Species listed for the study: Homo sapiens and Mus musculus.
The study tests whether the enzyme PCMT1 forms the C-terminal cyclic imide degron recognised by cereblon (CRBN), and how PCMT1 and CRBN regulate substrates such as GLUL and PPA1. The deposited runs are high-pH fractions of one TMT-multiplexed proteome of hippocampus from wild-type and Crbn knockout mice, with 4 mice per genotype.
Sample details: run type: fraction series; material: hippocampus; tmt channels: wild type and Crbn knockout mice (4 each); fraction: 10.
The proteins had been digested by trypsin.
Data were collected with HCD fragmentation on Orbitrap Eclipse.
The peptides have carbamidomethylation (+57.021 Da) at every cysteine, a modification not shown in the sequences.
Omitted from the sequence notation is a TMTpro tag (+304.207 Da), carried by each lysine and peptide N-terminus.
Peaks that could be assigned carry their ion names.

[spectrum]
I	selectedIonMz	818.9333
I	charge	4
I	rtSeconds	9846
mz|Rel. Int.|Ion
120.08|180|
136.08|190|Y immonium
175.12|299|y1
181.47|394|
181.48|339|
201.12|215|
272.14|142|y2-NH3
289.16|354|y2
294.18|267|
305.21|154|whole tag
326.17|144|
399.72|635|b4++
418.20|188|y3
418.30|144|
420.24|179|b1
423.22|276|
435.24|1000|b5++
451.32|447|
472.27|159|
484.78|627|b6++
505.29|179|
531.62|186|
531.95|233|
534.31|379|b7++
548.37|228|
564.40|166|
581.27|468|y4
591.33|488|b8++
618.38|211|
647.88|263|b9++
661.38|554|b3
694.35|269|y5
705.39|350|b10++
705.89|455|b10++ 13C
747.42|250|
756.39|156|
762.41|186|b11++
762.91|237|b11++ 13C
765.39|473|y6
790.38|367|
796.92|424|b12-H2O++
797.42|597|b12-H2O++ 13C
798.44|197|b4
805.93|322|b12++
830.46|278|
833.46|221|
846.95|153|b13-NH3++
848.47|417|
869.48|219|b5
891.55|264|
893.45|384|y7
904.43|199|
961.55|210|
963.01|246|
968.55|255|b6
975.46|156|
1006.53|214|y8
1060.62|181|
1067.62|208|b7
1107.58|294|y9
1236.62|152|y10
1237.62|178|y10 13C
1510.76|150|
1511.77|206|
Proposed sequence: DIQHAVVNLDNSVVDLETLQALYENR
Confidence in the match: secure
Modified residues: only the fixed ones
Theoretical neutral mass: 3271.7009 Da
Precursor error: +1.0 ppm
Intensity explained: 62%
Cleavages seen: 21 of 25
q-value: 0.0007
Precursor neutral mass: 3271.704 Da
Order not shown by the fragments: I2-Q3, V13-L16